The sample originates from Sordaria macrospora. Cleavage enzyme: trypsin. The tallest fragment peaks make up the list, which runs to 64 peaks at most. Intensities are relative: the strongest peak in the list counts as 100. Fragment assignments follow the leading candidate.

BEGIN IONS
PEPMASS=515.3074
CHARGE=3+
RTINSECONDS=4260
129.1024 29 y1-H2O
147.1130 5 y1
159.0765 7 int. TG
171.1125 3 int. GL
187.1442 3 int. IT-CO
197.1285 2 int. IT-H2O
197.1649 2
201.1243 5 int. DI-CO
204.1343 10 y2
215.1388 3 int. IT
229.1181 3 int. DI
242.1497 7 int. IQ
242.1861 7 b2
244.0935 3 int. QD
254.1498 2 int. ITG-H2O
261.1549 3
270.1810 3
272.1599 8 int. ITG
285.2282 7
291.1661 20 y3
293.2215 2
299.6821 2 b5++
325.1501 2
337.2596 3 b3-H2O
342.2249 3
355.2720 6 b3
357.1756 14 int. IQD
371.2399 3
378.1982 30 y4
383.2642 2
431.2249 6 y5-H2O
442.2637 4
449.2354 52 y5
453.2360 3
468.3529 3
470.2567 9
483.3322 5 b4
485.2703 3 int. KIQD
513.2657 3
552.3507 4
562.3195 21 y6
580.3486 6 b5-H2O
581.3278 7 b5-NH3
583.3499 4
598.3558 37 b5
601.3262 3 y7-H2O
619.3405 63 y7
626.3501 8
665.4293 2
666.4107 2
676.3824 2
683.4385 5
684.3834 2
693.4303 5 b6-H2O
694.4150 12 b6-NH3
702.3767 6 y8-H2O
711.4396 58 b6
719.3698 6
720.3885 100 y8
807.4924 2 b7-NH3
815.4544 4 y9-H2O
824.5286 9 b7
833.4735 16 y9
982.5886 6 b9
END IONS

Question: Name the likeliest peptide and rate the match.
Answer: LKIQDIITGLASSGK
Posterior probability: 99%

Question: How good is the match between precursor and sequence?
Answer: Using the theoretical m/z of 515.3066, one obtains an error of +1.5 ppm.